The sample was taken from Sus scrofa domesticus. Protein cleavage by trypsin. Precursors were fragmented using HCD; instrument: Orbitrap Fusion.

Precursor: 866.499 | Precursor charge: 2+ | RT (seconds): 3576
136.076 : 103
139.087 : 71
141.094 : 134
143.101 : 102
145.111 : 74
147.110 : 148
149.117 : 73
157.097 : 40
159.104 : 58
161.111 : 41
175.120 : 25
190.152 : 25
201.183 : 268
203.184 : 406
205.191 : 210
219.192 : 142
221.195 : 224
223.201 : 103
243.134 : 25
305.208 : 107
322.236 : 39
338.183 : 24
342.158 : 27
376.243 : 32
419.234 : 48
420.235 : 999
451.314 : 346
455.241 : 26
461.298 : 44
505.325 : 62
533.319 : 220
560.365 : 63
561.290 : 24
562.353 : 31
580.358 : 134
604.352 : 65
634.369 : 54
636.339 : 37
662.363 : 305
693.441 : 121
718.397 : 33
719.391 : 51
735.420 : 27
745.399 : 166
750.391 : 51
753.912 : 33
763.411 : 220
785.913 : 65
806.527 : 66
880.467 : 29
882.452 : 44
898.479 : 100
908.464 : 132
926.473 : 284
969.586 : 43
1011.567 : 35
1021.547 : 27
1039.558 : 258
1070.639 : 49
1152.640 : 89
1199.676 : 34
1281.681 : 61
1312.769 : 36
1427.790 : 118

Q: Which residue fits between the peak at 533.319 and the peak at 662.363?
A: Gap of 129.044 observed, consistent with residue mass 129.043 for glutamate (E).

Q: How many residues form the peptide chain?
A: It contains 9 residues.

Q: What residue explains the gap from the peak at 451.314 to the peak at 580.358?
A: Measured gap 129.044 versus residue mass 129.043: a match to glutamate (E).

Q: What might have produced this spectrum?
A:
- [+304.2054]-DIETYLLEK[+304.2054] - confident

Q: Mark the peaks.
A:
- 451.314: y1+ +K[+304.2054]
- 580.358: y2+ +E
- 693.441: y3+ +L
- 806.527: y4+ +L
- 969.586: y5+ +Y
- 1070.639: y6+ +T
- 1199.676: y7+ +E
- 1312.769: y8+ +I
- 420.235: b1+ +[+304.2054]-D
- 533.319: b2+ +I
- 662.363: b3+ +E
- 763.411: b4+ +T
- 926.473: b5+ +Y
- 1039.558: b6+ +L
- 1152.640: b7+ +L
- 1281.681: b8+ +E
- 745.399: b4-H2O+
- 908.464: b5-H2O+
- 1021.547: b6-H2O+
- 505.325: a2+
- 634.369: a3+
- 735.420: a4+
- 898.479: a5+
- 1011.567: a6+
- 243.134: internal-IE
- 136.076: immonium Y

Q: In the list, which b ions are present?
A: b1, b2, b3, b4, b5, b6, b7 and b8.

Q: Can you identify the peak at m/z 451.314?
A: The peak at m/z 451.314 comes from y1+, that is, the last residue (K), charge 1+.

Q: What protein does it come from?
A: Myosin-2 (MYH2, Q9TV63), residues 265 to 273 (shared; other genes: 31).